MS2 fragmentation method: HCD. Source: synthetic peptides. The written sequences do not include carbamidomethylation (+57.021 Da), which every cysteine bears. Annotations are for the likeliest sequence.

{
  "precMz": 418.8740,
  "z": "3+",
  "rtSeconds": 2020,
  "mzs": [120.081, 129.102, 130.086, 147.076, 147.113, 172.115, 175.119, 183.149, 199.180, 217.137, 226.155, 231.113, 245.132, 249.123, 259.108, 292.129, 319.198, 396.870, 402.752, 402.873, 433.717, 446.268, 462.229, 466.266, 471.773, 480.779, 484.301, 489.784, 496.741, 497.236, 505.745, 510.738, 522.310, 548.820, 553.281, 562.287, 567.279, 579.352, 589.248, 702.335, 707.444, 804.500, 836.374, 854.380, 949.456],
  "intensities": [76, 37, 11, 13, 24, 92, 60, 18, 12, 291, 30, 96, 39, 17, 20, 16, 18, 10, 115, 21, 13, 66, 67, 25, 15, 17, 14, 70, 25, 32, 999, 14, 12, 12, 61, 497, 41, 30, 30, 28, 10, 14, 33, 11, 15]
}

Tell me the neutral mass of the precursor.
1253.600 Da, which is the difference m/z − 1.00728 multiplied by 3.

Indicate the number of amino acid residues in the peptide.
Residues: 10.

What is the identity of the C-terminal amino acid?
R (arginine).

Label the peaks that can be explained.
120.081 -> Imm-F, 175.119 -> y1, 217.137 -> a2, 245.132 -> b2, 292.129 -> int SGF, 433.717 -> y6²⁺, 462.229 -> y7²⁺, 496.741 -> y8-H2O²⁺, 497.236 -> y8-NH3²⁺, 505.745 -> y8²⁺, 553.281 -> y9-H2O²⁺, 562.287 -> y9²⁺, 589.248 -> y4-NH3, 702.335 -> y5-NH3

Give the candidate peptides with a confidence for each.
MLSGFLCRDR
Match probability: 99%
Another precursor seems to contribute: EFSSPKLFTAK/3 at m/z 418.90, with 147.113 -> y1, 319.198 -> y3, 466.266 -> y4, 579.352 -> y5, 707.444 -> y6, 804.500 -> y7